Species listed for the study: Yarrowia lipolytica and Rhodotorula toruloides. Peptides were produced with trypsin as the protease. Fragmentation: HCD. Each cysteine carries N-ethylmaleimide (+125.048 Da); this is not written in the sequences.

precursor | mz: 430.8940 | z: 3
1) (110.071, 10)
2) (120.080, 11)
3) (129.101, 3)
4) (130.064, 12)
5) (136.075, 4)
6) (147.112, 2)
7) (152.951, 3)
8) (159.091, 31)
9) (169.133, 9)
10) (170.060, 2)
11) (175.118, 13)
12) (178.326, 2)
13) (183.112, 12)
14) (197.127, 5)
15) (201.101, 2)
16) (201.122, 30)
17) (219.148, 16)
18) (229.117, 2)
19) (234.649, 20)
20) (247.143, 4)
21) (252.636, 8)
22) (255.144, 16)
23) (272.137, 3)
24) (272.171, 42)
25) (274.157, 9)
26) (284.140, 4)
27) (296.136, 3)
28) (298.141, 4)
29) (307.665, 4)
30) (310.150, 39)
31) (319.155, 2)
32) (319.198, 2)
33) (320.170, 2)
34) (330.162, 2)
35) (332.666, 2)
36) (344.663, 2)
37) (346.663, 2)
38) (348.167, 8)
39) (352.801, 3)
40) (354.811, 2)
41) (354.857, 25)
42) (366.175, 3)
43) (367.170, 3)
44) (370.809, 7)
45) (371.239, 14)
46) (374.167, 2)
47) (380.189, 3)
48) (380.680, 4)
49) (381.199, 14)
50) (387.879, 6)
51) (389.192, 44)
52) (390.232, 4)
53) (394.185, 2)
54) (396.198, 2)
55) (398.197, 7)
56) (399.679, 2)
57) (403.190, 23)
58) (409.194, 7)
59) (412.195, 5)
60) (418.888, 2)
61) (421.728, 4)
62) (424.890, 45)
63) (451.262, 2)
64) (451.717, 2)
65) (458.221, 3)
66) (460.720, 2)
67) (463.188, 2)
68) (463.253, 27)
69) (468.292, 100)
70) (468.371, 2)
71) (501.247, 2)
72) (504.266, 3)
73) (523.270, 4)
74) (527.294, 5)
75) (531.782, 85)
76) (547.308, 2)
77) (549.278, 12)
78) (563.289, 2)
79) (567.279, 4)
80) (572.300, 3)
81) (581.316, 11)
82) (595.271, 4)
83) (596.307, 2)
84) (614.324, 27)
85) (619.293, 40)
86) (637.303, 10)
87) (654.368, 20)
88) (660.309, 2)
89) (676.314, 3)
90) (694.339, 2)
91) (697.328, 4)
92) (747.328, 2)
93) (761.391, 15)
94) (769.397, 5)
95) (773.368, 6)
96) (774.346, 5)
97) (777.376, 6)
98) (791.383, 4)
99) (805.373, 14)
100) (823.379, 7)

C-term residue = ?
R, arginine.

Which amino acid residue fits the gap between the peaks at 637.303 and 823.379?
gap=186.076; residue=tryptophan (W); residue mass=186.079

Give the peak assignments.
110.071 [imm(H)]; 159.091 [imm(W)]; 169.133 [internal-PV-CO]; 175.118 [y1]; 197.127 [internal-PV]; 201.122 [a2]; 229.117 [b2]; 234.649 [y4^2]; 252.636 [b4-H2O^2]; 255.144 [y2-NH3]; 272.171 [y2]; 284.140 [internal-WP]; 310.150 [b5-H2O^2]; 319.155 [b5^2]; 348.167 [b3-H2O]; 354.857 [y8^3]; 366.175 [b3]; 371.239 [y3]; 387.879 [y9^3]; 403.190 [b6-H2O^2]; 409.194 [internal-HRD]; 412.195 [b6^2]; 424.890 [parent-H2O^3]; 451.262 [y4-NH3]; 451.717 [b7-H2O^2]; 460.720 [b7^2]; 463.253 [y7^2]; 468.292 [y4]; 501.247 [b8-H2O^2]; 504.266 [b4-H2O]; 523.270 [y8-NH3^2]; 531.782 [y8^2]; 581.316 [y9^2]; 595.271 [internal-HRDW]; 619.293 [b5-H2O]; 637.303 [b5]; 654.368 [y5]; 769.397 [y6]; 805.373 [b6-H2O]; 823.379 [b6]

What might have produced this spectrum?
- EVHRDWPVPR	almost certain, 99%